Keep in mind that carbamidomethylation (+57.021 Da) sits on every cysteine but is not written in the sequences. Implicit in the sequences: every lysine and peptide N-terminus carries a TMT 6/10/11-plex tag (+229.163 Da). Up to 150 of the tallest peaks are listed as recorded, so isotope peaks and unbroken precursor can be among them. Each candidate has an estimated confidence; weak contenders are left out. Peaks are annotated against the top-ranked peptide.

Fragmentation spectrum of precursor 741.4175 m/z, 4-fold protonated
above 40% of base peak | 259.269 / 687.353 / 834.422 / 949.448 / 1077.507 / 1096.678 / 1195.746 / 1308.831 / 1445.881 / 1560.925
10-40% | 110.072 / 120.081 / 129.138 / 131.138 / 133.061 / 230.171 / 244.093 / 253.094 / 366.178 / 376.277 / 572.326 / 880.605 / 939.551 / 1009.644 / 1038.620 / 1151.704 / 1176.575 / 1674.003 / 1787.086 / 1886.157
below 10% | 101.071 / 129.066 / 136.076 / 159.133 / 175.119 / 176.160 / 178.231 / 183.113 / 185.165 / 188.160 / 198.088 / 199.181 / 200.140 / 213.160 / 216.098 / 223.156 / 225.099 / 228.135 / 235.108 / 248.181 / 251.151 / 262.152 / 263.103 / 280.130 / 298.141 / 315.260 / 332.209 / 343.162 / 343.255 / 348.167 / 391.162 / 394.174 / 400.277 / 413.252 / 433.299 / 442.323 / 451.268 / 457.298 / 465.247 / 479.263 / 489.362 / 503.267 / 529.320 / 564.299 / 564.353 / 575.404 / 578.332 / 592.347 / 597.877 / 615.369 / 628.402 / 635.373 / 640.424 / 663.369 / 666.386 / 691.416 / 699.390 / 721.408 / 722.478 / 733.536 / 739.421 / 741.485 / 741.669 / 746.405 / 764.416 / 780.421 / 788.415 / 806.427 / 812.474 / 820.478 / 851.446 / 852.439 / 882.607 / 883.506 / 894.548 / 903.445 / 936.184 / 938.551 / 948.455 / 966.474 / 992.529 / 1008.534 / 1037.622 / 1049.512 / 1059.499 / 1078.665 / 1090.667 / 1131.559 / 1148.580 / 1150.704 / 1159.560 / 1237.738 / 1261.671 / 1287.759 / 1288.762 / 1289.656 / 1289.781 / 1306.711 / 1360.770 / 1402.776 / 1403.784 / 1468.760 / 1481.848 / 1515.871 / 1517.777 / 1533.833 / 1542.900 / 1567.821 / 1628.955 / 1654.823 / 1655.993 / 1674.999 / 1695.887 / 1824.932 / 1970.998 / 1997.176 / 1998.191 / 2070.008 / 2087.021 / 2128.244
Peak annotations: 376.277: y1 +K, 733.536: y2 +K, 880.605: y3 +F, 1009.644: y4 +E, 1096.678: y5 +S, 1195.746: y6 +V, 1308.831: y7 +L, 1445.881: y8 +H, 1560.925: y9 +D, 1674.003: y10 +I, 1787.086: y11 +I, 1886.157: y12 +V, 343.255: b1 +L, 400.277: b2 +G, 457.298: b3 +G, 572.326: b4 +D, 687.353: b5 +D, 834.422: b6 +F, 949.448: b7 +D, 1077.507: b8 +Q, 1176.575: b9 +V, 1289.656: b10 +I, 1517.777: b12 +ID, 1654.823: b13 +H, 1078.665: y5-H2O, 1542.900: y9-H2O, 1655.993: y10-H2O, 1997.176: y13-NH3, 1059.499: b8-H2O, 1159.560: b9-NH3, 315.260: a1, 806.427: a6, 1049.512: a8, 1148.580: a9, 1261.671: a10, 185.165: internal-VI-CO, 200.140: internal-QV-CO, 213.160: internal-VI, 216.098: internal-DQ-CO, 223.156: internal-HL-CO, 225.099: internal-DH-CO, 228.135: internal-QV, 235.108: internal-DF-CO, 244.093: internal-DQ, 251.151: internal-HL, 253.094: internal-DH, 263.103: internal-DF, 343.162: internal-DQV, 366.178: internal-IDH, 391.162: internal-FDQ, 465.247: internal-DHLV, 479.263: internal-IIDH, 721.408: internal-SEFK, 101.071: imm Q, 110.072: imm H, 120.081: imm F, 230.171: cleaved tag, 129.138: reporter, 131.138: reporter, 1674.999: y10 M+1, 1998.191: y13-NH3 M+1
Proposed peptides:
* LGGDDFDQVIIDHLVSEFKK	99%
Modified residues: only the fixed ones
Chemical formula: C127[13C]12H219N28[15N]3O39
Mass error: -0.4 ppm
Share of listed intensity explained: 73%
Protein match: Chaperone protein DnaK (dnaK, P17820)
Taxon: Bacillus subtilis
Neutral mass: 2961.641 Da
Further peaks fit a co-eluting peptide: GYGGVTIDFEQVSAADRDLFTGFLR/4 at m/z 741.63, with 175.119: y1, 564.299: b4, 663.369: b5, 764.416: b6, 992.529: b8, 1468.760: y13, 1567.821: y14, 1695.887: y15, 1824.932: y16, 2087.021: y18

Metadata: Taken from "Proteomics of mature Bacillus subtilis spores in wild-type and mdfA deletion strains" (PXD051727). The biological source of the sample is Bacillus subtilis PY79. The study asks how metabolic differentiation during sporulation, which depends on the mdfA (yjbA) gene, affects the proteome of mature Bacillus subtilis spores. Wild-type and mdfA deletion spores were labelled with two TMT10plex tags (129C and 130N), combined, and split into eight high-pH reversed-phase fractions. Conditions of this sample: strain: PY79; material: mature spores; extract: high pH reversed-phase peptide fraction; fraction: 5. The digest was prepared with trypsin. These spectra were measured on Orbitrap Fusion.